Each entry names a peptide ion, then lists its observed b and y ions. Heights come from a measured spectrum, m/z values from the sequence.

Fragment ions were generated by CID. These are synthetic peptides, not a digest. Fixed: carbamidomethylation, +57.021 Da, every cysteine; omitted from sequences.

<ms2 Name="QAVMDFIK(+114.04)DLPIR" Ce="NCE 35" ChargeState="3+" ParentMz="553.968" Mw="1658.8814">
<mz>175.119 193.132 288.203 299.171 385.256 428.256 430.212 484.798 498.340 524.268 545.239 558.332 581.782 613.367 615.846 638.324 681.366 692.307 730.900 743.392 766.419 805.391 855.505</mz>
<intensity>3 2 2 2 100 54 3 17 26 2 8 9 3 55 21 2 19 5 9 1 2 7 12</intensity>
<assignment>"y1" "y3(2+)" "y2" "b3" "y3" "y6(2+)" "b4" "y7(2+)" "y4" "b8(2+)" "b5" "y8(2+)" "b9(2+)" "y5" "y9(2+)" "b10(2+)" "y10(2+)" "b6" "y11(2+)" "b12(2+)" "y12(2+)" "b7" "y6"</assignment>
</ms2>

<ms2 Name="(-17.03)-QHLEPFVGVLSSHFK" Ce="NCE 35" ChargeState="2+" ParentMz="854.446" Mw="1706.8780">
<mz>249.098 294.181 362.182 431.240 491.225 518.272 588.278 605.304 609.338 707.859 718.388 730.401 735.346 781.394 817.457 834.414 874.478 891.436 973.547 990.504 1103.588 1120.615 1190.620 1217.668 1346.710 1414.711 1459.794</mz>
<intensity>11 2 25 2 55 3 3 9 2 6 16 5 11 6 4 19 42 4 11 9 6 3 1 100 9 2 2</intensity>
<assignment>"b2" "y2" "b3" "y3" "b4" "y4" "b5" "y5" "y11(2+)" "b13(2+)" "y6" "y13(2+)" "b6" "b14(2+)" "y7" "b7" "y8" "b8" "y9" "b9" "b10" "y10" "b11" "y11" "y12" "b13" "y13"</assignment>
</ms2>

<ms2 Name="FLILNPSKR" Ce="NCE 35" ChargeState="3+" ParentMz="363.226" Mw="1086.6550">
<mz>175.119 244.153 261.160 301.174 357.716 374.244 414.259 470.801 487.328 601.371 714.426</mz>
<intensity>3 2 79 100 4 10 75 9 49 57 2</intensity>
<assignment>"y1" "y4(2+)" "b2" "y5(2+)" "y6(2+)" "b3" "y7(2+)" "y8(2+)" "b4" "b5" "y6"</assignment>
</ms2>

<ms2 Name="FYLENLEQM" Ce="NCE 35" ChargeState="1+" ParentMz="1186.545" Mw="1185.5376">
<mz>407.159 424.223 520.244 553.266 634.286 667.309 763.329 780.393 876.413 909.435 1037.494 1039.476</mz>
<intensity>3 4 10 8 22 21 79 77 30 72 100 3</intensity>
<assignment>"y3" "b3" "y4" "b4" "y5" "b5" "y6" "b6" "y7" "b7" "b8" "y8"</assignment>
</ms2>

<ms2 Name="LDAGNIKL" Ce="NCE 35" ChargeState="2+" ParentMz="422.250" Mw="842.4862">
<mz>132.102 229.118 260.197 300.155 308.195 357.177 365.708 373.281 471.220 487.324 544.345 584.304 615.382 712.399 730.409</mz>
<intensity>7 49 12 8 2 11 1 5 3 4 20 14 100 22 23</intensity>
<assignment>"y1" "b2" "y2" "b3" "y6(2+)" "b4" "y7(2+)" "y3" "b5" "y4" "y5" "b6" "y6" "b7" "y7"</assignment>
</ms2>

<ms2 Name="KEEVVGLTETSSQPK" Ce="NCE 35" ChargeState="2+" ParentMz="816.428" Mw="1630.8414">
<mz>244.166 258.145 387.187 388.693 439.217 459.256 486.256 495.759 524.269 543.787 546.288 573.804 585.324 587.304 623.338 630.820 642.346 647.336 687.859 694.849 743.375 752.380 755.430 776.378 856.477 877.426 985.520 990.510 1047.532 1086.568 1146.600 1173.600 1245.668 1260.632 1374.711 1388.690 1485.743 1503.754</mz>
<intensity>6 7 6 1 2 3 9 4 3 1 8 2 31 5 2 1 6 20 13 25 18 34 31 40 12 41 9 12 100 6 50 6 14 4 11 39 4 10</intensity>
<assignment>"y2" "b2" "b3" "y7(2+)" "y8(2+)" "y4" "b4" "y9(2+)" "y10(2+)" "b10(2+)" "y5" "y11(2+)" "b5" "b11(2+)" "y12(2+)" "b12(2+)" "b6" "y6" "y13(2+)" "b13(2+)" "b14(2+)" "y14(2+)" "b7" "y7" "b8" "y8" "b9" "y9" "y10" "b10" "y11" "b11" "y12" "b12" "y13" "b13" "b14" "y14"</assignment>
</ms2>

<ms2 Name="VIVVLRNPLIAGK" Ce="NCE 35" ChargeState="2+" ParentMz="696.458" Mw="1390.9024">
<mz>204.134 213.160 275.171 312.228 388.255 397.766 411.297 434.772 446.292 491.314 501.340 502.834 524.381 540.848 559.376 590.382 594.895 598.392 623.406 646.924 680.482 712.435 794.525 868.536 891.577 981.620 1004.661 1080.689 1117.746 1179.757 1188.783 1245.804</mz>
<intensity>6 8 41 11 25 6 6 1 15 4 4 15 6 13 6 45 7 31 7 22 31 15 47 25 6 24 63 21 100 21 58 33</intensity>
<assignment>"y2" "b2" "y3" "b3" "y4" "b7(2+)" "b4" "y8(2+)" "b8(2+)" "y9(2+)" "y5" "b9(2+)" "b5" "y10(2+)" "b10(2+)" "y11(2+)" "b11(2+)" "y6" "b12(2+)" "y12(2+)" "b6" "y7" "b7" "y8" "b8" "y9" "b9" "y10" "b10" "y11" "b11" "b12"</assignment>
</ms2>